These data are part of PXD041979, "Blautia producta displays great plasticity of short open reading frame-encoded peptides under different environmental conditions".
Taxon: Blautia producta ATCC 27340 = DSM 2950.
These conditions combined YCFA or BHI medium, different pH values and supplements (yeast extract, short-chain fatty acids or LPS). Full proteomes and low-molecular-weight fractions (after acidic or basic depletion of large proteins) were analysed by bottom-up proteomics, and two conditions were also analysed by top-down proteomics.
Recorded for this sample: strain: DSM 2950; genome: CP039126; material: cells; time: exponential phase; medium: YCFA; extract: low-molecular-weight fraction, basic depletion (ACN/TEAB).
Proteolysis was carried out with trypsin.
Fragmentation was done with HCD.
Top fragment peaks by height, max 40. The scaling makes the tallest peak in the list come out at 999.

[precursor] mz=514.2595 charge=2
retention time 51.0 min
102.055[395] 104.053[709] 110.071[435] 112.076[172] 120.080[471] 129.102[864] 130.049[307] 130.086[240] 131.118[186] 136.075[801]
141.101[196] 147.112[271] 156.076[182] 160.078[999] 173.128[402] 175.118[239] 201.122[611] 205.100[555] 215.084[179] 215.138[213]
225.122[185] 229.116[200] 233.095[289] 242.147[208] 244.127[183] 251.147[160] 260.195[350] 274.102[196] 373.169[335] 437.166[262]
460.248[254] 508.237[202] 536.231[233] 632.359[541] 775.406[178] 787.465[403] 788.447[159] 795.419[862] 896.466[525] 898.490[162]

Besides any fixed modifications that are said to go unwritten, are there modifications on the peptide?
No, there is none to report.

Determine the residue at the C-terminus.
Lysine (K)

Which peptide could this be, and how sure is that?
MTYSDAVIK
Assignment confidence: high, 99%

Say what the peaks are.
104.053 immonium M; 129.102 y1-H2O; 130.086 y1-NH3; 136.075 immonium Y; 147.112 y1; 205.100 a2; 215.084 b2-H2O; 233.095 b2; 260.195 y2; 274.102 SDA internal; 373.169 SDAV internal; 437.166 YSDA internal; 632.359 y6; 795.419 y7; 896.466 y8

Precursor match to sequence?
Calculated m/z 514.2601 implies an error of -1.1 ppm.

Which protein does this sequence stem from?
Helix-turn-helix transcriptional regulator (GXM18_21415, A0ABX6JGQ6), residues 1 to 9.

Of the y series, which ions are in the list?
y1, y2, y6, y7 and y8.